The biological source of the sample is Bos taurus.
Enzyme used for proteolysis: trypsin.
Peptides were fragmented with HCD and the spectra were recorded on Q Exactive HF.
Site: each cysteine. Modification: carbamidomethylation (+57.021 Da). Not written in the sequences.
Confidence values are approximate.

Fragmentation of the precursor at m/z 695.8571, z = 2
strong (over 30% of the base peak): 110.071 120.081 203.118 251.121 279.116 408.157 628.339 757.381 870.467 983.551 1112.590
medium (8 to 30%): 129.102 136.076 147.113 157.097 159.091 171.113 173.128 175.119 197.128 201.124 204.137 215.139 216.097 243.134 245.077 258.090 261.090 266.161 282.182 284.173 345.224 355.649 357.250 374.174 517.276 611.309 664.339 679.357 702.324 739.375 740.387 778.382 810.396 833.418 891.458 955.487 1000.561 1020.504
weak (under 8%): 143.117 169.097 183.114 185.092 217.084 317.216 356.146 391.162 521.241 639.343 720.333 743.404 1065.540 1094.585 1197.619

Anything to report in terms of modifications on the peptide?
None to report.

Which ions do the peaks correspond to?
120.081 is Imm-F, 175.119 is y1, 215.139 is int(EL-CO), 243.134 is int(EL), 251.121 is a2, 261.090 is int(ME), 279.116 is b2, 374.174 is int(MEL), 408.157 is b3, 521.241 is b4, 611.309 is y5-NH3, 628.339 is y5, 739.375 is y6-H2O, 757.381 is y6, 870.467 is y7, 955.487 is b8-H2O, 983.551 is y8, 1094.585 is y9-H2O, 1112.590 is y9

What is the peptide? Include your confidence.
FMELLEPLNER (confidence 0.99)

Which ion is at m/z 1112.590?
Peak m/z 1112.590 -> y9: the last 9 residues (ELLEPLNER), charge 1+.